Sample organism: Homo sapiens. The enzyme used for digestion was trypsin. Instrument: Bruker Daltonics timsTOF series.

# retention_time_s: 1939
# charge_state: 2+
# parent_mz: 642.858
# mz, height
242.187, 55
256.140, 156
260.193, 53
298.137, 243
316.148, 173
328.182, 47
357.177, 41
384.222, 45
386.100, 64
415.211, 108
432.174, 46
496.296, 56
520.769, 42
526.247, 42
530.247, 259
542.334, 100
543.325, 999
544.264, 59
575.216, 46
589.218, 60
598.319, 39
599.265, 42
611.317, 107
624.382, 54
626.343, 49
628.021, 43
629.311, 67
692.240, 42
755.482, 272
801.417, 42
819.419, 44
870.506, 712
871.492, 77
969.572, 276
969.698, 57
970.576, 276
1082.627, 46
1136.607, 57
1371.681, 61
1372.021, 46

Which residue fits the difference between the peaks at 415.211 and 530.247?
The spacing of 115.036 matches aspartate (D), whose residue mass is 115.027.

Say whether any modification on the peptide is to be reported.
None.

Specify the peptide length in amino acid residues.
The peptide has 11 residues.

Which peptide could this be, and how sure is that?
DSLVDLVPWLK - almost certain

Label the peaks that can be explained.
  543.325 y4
  870.506 y7
  969.572 y8
  970.576 y8 M+1
  755.482 y6
  530.247 b5
  298.137 b3-H2O
  316.148 b3
  415.211 b4
  242.187 y2-H2O
  260.193 y2
  328.182 LVD internal

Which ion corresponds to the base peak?
At m/z 543.325: y4, corresponding to the last 4 residues (PWLK), charge 1+.

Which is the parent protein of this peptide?
Steroid 17-alpha-hydroxylase/17,20 lyase (CYP17A1, P05093), residues 212 to 222.